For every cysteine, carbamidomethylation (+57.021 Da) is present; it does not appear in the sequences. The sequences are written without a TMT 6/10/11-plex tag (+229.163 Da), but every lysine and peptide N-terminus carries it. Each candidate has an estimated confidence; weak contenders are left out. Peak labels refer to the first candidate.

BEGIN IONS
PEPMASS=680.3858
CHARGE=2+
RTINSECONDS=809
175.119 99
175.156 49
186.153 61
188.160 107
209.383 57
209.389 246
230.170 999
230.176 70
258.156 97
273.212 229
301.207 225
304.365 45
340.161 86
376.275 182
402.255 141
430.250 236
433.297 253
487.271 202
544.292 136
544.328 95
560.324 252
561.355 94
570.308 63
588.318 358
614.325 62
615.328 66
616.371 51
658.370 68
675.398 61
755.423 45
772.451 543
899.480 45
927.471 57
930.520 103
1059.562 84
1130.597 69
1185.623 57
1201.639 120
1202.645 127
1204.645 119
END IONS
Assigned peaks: {"whole tag": 230.170, "y5": 772.451, "b4": 588.318, "y2": 433.297, "a4": 560.324, "b2": 430.250, "a1": 273.212, "b1": 301.207, "b3": 487.271, "y1": 376.275, "a2": 402.255, "y7": 930.520, "y3-NH3": 544.328, "y3": 561.355, "int(PNQ)": 340.161, "y8": 1059.562, "y4-NH3": 658.370, "b4-H2O": 570.308, "y4": 675.398, "b7": 927.471, "y5-NH3": 755.423, "a7": 899.480}
Leading candidate: AEGTPNQGK, confident
Modified residues: only the fixed ones | Chemical formula: C52[13C]8H100N14[15N]2O19 | Share of listed intensity explained: 73% | Bond coverage: 8 of 8 | Protein's organism: Homo sapiens | Precursor neutral mass: 1358.757 Da | Residues the ladder does not order: none

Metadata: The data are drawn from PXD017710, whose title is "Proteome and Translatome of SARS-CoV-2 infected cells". Sample species: Homo sapiens. Sample details: run type: fraction series; material: cells; fraction: 2. The peptides result from digestion with trypsin. MS instrument: Q Exactive HF | fragmentation: HCD.